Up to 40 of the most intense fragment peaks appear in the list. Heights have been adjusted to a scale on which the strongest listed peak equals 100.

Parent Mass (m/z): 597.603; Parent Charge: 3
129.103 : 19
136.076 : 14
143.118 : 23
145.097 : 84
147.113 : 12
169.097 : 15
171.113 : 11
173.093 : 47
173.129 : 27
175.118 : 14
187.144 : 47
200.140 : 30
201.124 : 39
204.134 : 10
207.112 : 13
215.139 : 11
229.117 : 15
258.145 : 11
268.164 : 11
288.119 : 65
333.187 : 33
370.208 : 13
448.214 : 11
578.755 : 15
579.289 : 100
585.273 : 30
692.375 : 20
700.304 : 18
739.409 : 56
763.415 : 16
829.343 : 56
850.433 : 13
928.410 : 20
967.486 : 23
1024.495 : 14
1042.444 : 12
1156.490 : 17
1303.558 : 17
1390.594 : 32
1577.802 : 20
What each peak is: y1 175.118 | y3 333.187 | y4 448.214 | y5 585.273 | y6 700.304 | y7 829.343 | y8 928.410 | y9 1042.444 | y10 1156.490 | y10^2 578.755 | y11 1303.558 | y12 1390.594 | b2 173.093 | b3 288.119 | a2 145.097 | internal LS-CO 173.129 | internal LS 201.124 | internal DL 229.117
Plausible peptides:
- TADLSFNNVEDHDTGR	secure, 99%
Intensity explained: 52%; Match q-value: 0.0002; Cleavage: one end was not made by the enzyme; Order not shown by the fragments: T1-A2, T14-G15

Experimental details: Source organism: Verticillium dahliae JR2. Sample details: strain: JR2; material: mycelium; medium: simulated xylem medium; time: 2 days; extract: GFP pull-down eluate. Digestion enzyme: trypsin. The spectra were recorded on Q Exactive HF. Note that fragments of known charge are reported as if singly charged.